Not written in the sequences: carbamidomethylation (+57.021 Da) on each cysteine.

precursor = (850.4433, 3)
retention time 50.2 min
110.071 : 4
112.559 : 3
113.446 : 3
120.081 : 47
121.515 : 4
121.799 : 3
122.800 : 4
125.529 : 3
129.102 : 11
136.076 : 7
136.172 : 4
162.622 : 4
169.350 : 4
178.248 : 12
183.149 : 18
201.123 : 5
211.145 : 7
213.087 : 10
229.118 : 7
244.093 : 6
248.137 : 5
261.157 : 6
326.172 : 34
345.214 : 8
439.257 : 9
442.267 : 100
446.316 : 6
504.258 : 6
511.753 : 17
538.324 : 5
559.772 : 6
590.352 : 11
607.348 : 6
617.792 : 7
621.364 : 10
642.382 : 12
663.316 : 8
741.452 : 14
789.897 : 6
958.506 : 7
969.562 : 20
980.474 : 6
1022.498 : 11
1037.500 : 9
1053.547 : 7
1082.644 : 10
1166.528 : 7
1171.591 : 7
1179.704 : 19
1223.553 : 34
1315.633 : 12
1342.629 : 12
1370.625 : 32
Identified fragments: y3 (345.214), y4 (442.267), y6 (642.382), y7 (741.452), y9 (969.562), y10 (1082.644), y11 (1179.704), y11++ (590.352), b2 (229.118), b9 (980.474), b10 (1037.500), b11 (1166.528), b12 (1223.553), b13 (1370.625), y1-H2O (129.102), y5-NH3 (538.324), a2 (201.123), a13 (1342.629), internal-PI-CO (183.149), internal-PI (211.145), internal-GEG (244.093), internal-PID (326.172), internal-PIDI (439.257), Imm-H (110.071), Imm-F (120.081)
Candidates, best first:
1. IDAVLHDTDGEGFPIDIVSIPPTK (confidence 0.99)
Theoretical neutral mass: 2548.3061 Da
Precursor mass error: +0.8 ppm
Backbone bonds with an ion: 12 of 23
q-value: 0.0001
Order not fixed by the main ion series: I1-D2, A3-D9, D16-I17, S19-I20, P22-K24

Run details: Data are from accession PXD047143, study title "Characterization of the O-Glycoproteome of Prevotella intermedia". Derived from Prevotella intermedia ATCC 25611 = DSM 20706. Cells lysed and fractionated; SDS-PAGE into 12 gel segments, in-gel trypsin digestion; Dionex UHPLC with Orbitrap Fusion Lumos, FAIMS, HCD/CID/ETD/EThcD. Experimental condition: strain: ATCC 25611. The enzyme used for digestion was trypsin. Instrument for these spectra: Orbitrap Fusion Lumos.